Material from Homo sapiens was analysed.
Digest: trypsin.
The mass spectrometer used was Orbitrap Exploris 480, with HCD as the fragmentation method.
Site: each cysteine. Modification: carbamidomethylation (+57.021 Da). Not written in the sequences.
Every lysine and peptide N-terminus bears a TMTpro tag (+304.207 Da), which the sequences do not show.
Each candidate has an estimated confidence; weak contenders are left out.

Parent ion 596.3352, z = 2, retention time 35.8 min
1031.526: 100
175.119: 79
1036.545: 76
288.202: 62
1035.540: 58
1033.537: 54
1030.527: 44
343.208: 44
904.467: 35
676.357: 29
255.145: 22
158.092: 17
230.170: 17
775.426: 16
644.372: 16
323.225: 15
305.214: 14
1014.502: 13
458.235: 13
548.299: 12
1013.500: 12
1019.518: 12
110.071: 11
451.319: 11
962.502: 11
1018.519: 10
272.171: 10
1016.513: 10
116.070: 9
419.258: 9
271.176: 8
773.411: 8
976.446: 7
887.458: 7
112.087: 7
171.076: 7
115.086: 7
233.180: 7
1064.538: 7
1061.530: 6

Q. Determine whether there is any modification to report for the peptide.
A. No reportable modification.

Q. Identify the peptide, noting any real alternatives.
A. NEQVEIR 99%

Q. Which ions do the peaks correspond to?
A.
112.087,R-17 immonium
158.092,y1-17
175.119,y1
271.176,y2-17
288.202,y2
305.214,cleaved tag
419.258,b1
548.299,b2
644.372,y5
676.357,b3
773.411,y6
775.426,b4
904.467,b5

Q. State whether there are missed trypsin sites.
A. None.

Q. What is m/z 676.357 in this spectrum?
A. m/z 676.357 corresponds to b3, i.e. the first 3 residues (NEQ), charge 1+.

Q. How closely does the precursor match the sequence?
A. Referenced to the computed m/z of 596.3363, the error is -1.8 ppm.